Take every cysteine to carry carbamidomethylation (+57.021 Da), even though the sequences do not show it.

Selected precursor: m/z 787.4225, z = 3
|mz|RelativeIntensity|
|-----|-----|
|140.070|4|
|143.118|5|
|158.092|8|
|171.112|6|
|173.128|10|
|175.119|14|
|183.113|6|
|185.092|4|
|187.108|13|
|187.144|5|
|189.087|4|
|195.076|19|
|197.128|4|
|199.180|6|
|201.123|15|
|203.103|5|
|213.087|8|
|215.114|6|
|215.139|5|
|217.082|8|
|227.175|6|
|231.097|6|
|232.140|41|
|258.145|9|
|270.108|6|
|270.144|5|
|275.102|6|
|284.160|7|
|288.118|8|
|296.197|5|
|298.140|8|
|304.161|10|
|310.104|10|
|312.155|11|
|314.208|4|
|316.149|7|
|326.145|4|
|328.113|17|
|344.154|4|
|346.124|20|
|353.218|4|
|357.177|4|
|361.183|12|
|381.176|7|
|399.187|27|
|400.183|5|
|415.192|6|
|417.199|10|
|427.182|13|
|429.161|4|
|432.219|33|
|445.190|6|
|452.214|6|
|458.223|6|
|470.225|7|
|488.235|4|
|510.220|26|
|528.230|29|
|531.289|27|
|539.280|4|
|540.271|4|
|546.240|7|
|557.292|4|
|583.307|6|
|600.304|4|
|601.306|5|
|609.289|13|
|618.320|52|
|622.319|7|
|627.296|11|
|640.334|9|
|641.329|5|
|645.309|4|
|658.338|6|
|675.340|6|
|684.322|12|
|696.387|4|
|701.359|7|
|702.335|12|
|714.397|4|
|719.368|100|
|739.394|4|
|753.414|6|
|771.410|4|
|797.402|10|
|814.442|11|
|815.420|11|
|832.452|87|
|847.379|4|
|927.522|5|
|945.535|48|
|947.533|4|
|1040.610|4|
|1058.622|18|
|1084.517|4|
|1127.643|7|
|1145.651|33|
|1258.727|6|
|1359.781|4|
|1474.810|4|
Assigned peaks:
internal-GI-CO 143.118
y1-NH3 158.092
internal-GI 171.112
internal-VT-CO 173.128
y1 175.119
internal-VT-H2O 183.113
internal-SV 187.108
internal-TL-CO 187.144
internal-TS 189.087
internal-TL-H2O 197.128
internal-LL-CO 199.180
internal-VT 201.123
a2 203.103
b2-H2O 213.087
y2-NH3 215.114
internal-TL 215.139
internal-TD 217.082
internal-LL 227.175
b2 231.097
y2 232.140
internal-TVG 258.145
internal-ADT-H2O 270.108
internal-ADT 288.118
internal-LSL-H2O 296.197
internal-TDV-H2O 298.140
internal-LSL 314.208
internal-TDV 316.149
b3-H2O 328.113
y3-NH3 344.154
b3 346.124
internal-GIAD 357.177
y3 361.183
y4-NH3 415.192
a4 417.199
b4-H2O 427.182
y4 432.219
b4 445.190
b5-H2O 528.230
y5 531.289
b5 546.240
y6-H2O 600.304
y6 618.320
b6-H2O 627.296
b6 645.309
b7-H2O 684.322
y7-H2O 701.359
b7 702.335
y7 719.368
b8-H2O 797.402
y8-H2O 814.442
b8 815.420
y8 832.452
y9-H2O 927.522
y9 945.535
y10-H2O 1040.610
y10 1058.622
b11-H2O 1084.517
y11-H2O 1127.643
y11 1145.651
y12 1258.727
y13 1359.781
y14 1474.810
First choice: ETDVTVGIADTLSLLLTSVAEGR, confident
PTMs: none | Calculated monoisotopic mass: 2359.2482 Da | Mass error: -1.1 ppm | Matched intensity: 76% | Bond coverage: 21 of 22 | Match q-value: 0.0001 | Measured neutral mass: 2359.246 Da

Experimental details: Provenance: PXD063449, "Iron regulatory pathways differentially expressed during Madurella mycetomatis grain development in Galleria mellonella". Taxonomy: Madurella mycetomatis. Experimental condition: strain: MM55; material: mycelia; treatment: iron limitation; time: 7 days; medium: iron-deplete yeast nitrogen base with glucose and glutamine, pH 6.5; extract: SDS lysate, FASP tryptic digest. Proteins were subjected to digestion with trypsin. Instrument used: Q Exactive. Fragmentation used: HCD.